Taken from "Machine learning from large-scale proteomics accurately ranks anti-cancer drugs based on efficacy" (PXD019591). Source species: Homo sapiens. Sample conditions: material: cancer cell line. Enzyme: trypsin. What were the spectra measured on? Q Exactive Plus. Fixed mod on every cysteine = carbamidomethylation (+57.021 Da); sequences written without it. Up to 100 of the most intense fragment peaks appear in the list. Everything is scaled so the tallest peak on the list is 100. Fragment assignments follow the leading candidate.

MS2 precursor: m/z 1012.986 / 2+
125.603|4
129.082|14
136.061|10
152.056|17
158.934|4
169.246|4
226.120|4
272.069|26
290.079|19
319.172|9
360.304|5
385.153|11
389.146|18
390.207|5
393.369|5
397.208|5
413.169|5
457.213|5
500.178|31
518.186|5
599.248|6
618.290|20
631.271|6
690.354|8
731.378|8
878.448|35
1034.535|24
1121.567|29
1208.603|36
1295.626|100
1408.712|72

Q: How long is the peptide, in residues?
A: 19 residues long.

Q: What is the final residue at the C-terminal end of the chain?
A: Arginine, i.e. R.

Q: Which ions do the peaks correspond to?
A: b_2-H2O at 272.069, b_2 at 290.079, y_3 at 319.172, b_3-H2O at 385.153, int. CLD at 389.146, y_4 at 390.207, b_4-H2O at 500.178, b_4 at 518.186, b_5-H2O at 599.248, y_6 at 618.290, y_7 at 731.378, y_8 at 878.448, y_10 at 1034.535, y_11 at 1121.567, y_12 at 1208.603, y_13 at 1295.626, y_14 at 1408.712

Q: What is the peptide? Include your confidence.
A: ECLDVLSSSGVFLNNASGR
Conf.: firm

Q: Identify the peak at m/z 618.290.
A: Identity of m/z 618.290: y_6 - the last 6 residues (NNASGR), charge 1+.

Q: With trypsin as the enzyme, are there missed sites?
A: No site was missed.